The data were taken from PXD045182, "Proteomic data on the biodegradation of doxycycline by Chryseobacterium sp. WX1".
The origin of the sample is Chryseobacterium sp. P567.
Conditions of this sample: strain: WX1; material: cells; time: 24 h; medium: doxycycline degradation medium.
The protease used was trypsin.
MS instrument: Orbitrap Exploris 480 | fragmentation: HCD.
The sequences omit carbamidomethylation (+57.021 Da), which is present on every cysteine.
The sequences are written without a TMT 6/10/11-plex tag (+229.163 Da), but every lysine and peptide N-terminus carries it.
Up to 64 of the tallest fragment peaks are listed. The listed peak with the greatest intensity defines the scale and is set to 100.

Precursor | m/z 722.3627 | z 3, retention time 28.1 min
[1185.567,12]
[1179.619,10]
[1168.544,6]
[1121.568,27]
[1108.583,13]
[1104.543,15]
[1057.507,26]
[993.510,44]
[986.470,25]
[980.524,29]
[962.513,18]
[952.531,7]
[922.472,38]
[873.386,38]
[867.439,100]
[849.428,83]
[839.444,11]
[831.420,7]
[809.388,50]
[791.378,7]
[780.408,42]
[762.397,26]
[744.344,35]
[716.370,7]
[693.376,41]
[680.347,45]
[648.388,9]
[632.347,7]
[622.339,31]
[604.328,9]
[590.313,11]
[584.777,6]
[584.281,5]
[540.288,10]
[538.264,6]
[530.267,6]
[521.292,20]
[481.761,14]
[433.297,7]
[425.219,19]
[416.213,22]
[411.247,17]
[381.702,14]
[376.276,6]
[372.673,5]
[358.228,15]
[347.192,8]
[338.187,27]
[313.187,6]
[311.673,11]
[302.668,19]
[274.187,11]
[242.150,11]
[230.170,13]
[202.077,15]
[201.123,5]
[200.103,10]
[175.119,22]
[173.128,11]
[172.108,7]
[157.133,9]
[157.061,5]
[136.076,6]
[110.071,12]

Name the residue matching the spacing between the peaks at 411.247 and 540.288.
The spacing comes out at 129.041. That corresponds to glutamate (E), residue mass 129.043.

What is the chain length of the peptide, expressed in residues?
The peptide has 17 residues.

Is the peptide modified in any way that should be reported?
Yes: oxidation on M13.

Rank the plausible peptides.
QYTASSIQALEGM[Oxidation]EHVR
Match probability: 0.90

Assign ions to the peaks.
imm H = 110.071, imm Y = 136.076, internal QA-CO = 172.108, internal SI-CO = 173.128, y1 = 175.119, internal QA = 200.103, internal SI = 201.123, cleaved tag = 230.170, internal IQ = 242.150, y2 = 274.187, internal IQA = 313.187, b1 = 358.228, y6^2 = 372.673, y3 = 411.247, internal SSIQ = 416.213, b2 = 521.292, y4 = 540.288, y10-H2O^2 = 584.281, y10-NH3^2 = 584.777, b3-H2O = 604.328, b3 = 622.339, y6-CH4SO = 680.347, b4 = 693.376, y6 = 744.344, b5-H2O = 762.397, b5 = 780.408, y7-CH4SO = 809.388, a6 = 839.444, b6-H2O = 849.428, b6 = 867.439, y7 = 873.386, y8-CH4SO = 922.472, a7 = 952.531, b7-H2O = 962.513, b7 = 980.524, y8 = 986.470, y9-CH4SO = 993.510, y9 = 1057.507, b8 = 1108.583, y10-CH4SO = 1121.568, y10-NH3 = 1168.544, b9 = 1179.619, y10 = 1185.567